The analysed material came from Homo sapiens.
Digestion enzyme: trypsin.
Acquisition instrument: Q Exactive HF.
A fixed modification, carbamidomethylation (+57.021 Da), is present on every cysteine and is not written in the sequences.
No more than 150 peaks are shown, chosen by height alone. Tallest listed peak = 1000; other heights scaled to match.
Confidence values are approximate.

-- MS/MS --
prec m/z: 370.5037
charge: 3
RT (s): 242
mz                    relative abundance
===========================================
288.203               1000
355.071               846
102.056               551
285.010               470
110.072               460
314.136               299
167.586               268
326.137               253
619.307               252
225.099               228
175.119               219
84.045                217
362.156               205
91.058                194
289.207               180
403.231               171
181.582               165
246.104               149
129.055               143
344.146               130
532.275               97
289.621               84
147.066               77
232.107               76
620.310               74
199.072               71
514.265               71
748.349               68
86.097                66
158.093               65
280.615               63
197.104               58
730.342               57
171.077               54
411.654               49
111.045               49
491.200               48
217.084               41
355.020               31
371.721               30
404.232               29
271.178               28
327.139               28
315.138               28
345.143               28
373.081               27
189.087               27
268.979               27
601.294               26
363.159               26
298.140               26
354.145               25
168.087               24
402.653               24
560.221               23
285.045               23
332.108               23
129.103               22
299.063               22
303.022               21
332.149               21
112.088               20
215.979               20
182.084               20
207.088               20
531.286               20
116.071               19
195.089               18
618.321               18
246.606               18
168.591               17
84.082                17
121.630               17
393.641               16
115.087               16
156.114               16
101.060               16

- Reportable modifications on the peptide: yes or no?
  Yes. To be listed: deamidation on Q6.

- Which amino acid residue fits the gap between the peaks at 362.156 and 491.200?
  The observed gap, 129.044, agrees with the residue mass of glutamate (E), 129.043.

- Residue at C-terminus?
  Arginine, written R.

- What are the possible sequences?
  HSHESQ[Deamidated]DLR
ID confidence: 0.99

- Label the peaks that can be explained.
  175.119 is y1, 288.203 is y2, 403.231 is y3, 532.275 is y4, 619.307 is y5, 748.349 is y6, 225.099 is b2, 362.156 is b3, 181.582 is b3++, 491.200 is b4, 246.104 is b4++, 289.621 is b5++, 354.145 is b6++, 411.654 is b7++, 158.093 is y1-NH3, 271.178 is y2-NH3, 514.265 is y4-H2O, 601.294 is y5-H2O, 730.342 is y6-H2O, 207.088 is b2-H2O, 344.146 is b3-H2O, 560.221 is b5-H2O, 280.615 is b5-H2O++, 402.653 is b7-H2O++, 197.104 is a2, 189.087 is internal-ES-CO, 199.072 is internal-ES-H2O, 217.084 is internal-ES, 332.108 is internal-SQ[Deamidated]D, 84.045 is imm. E-H2O, 86.097 is imm. L/I, 102.056 is imm. E, 110.072 is imm. H, 112.088 is imm. R-NH3, 182.084 is b3++ isotope, 246.606 is b4++ isotope, 289.207 is y2 isotope, 363.159 is b3 isotope, 404.232 is y3 isotope, 620.310 is y5 isotope

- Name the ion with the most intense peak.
  The peak at m/z 288.203 comes from y2, that is, the last 2 residues (LR), charge 1+.